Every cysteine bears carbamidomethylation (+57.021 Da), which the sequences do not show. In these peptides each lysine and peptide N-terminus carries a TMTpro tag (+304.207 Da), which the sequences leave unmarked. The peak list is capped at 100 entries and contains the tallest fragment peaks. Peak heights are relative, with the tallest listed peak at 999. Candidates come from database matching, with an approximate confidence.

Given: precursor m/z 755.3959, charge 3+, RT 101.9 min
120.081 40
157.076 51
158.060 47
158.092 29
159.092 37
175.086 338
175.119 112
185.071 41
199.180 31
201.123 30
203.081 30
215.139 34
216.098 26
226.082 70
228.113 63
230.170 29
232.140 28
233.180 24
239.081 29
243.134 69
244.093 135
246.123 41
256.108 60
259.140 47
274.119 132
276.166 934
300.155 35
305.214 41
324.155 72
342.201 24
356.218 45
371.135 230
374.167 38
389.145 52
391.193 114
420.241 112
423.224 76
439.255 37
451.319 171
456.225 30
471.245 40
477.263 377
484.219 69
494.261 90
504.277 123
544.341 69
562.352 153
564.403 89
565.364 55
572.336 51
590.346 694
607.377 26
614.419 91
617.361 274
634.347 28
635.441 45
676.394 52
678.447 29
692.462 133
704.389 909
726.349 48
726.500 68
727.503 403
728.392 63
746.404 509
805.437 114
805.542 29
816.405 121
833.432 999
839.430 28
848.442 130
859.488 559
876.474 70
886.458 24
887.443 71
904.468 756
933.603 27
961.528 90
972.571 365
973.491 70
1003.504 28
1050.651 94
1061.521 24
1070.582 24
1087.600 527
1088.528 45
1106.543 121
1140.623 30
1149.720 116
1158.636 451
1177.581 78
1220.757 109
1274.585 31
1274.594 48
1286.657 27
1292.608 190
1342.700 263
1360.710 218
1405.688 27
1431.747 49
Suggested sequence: DGLNEAW(+15.99)ADLLELIDTR
Confidence in the match: high, 90%
Mods: oxidation on W7
Theoretical neutral mass: 2263.1657 Da
Mass error: +0.1 ppm
Intensity explained: 75%
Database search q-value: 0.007
Species: Rattus norvegicus
Neutral mass: 2263.166 Da
Order not fixed by the main ion series: none
Ion assignments: b5 at 833.432 | y2 at 276.166 | b4 at 704.389 | b6 at 904.468 | b3 at 590.346 | y7 at 859.488 | y9 at 1087.600 | y6 at 746.404 | y10 at 1158.636 | b2 at 477.263 | y8 at 972.571 | y5 at 617.361 | y11-H2O at 1342.700 | y11 at 1360.710 | b9 at 1292.608 | a3 at 562.352 | internal NE at 244.093 | internal AW(+15.99) at 274.119 | y4 at 504.277 | b5-NH3 at 816.405 | b7 at 1106.543 | a5 at 805.437 | y3 at 391.193 | b1 at 420.241 | y1 at 175.119 | b8 at 1177.581 | b6-NH3 at 887.443 | a6 at 876.474 | internal NE-H2O at 226.082 | internal LE at 243.134 | y6-H2O at 728.392 | a4 at 676.394 | internal W(+15.99)AD at 389.145 | b3-H2O at 572.336 | y12 at 1431.747 | b9-H2O at 1274.594 | y2-NH3 at 259.140 | b7-H2O at 1088.528 | internal LLE at 356.218 | cleaved tag at 305.214 | internal AW(+15.99)-CO at 246.123 | internal DLLE at 471.245 | y3-NH3 at 374.167 | immonium W at 159.092 | internal ADL at 300.155 | internal LE-CO at 215.139 | y10-H2O at 1140.623 | y1-NH3 at 158.092 | b10 at 1405.688 | internal NE-CO at 216.098 | b6-H2O at 886.458 | internal DLL at 342.201 | y9-NH3 at 1070.582

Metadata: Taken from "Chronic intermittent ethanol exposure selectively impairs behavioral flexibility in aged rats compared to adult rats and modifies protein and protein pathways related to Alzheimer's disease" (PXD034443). Sample organism: Rattus norvegicus. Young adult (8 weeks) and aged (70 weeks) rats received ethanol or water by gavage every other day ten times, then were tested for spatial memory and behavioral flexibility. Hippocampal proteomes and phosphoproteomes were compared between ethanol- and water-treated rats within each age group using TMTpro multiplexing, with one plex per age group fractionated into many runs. Digestion of the proteins employed trypsin. The experiment used Q Exactive HF as its mass spectrometer.